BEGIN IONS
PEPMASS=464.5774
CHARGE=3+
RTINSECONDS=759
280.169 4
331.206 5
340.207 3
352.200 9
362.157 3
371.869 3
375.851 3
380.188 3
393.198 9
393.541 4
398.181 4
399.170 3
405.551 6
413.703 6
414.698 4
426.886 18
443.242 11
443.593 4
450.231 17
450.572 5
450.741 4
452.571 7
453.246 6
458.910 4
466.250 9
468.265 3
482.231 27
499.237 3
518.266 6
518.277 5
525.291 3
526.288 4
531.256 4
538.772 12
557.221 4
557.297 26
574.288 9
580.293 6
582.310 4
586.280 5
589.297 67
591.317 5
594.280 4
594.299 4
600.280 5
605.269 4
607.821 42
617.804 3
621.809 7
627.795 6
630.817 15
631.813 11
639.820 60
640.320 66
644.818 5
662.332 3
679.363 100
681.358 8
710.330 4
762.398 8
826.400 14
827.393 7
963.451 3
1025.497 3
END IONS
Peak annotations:
mz,ion
331.21,y(3)
468.27,y(4)
525.29,y(5)
582.31,y(6)
679.36,y(7)
826.40,y(8)
413.70,y(8)^2
963.45,y(9)
482.23,y(9)^2
538.77,y(10)^2
589.30,y(11)^2
393.20,y(11)^3
639.82,y(12)^2
426.89,y(12)^3
531.26,b(10)^2
662.33,y(7)-NH3
762.40,y(8)-CH4SO
450.23,y(9)-CH4SO^2
557.30,y(11)-CH4SO^2
580.29,y(11)-H2O^2
607.82,y(12)-CH4SO^2
630.82,y(12)-H2O^2
443.24,precursor-CH4SO^3
458.91,precursor-NH3^3
352.20,int(TLH)
453.25,int(TTLH)
640.32,y(12)^2 13C
Match: ITTLHM[Oxidation]PGGHGVR [99%]
Monoisotopic mass: 1390.7140 Da; Precursor mass error: -2.6 ppm; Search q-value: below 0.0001; Residues whose order the peaks leave open: G11-R13

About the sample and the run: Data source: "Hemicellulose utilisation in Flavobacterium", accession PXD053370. Organism: Flavobacterium sp. F52. Protease used: trypsin. Data were collected on Orbitrap Fusion.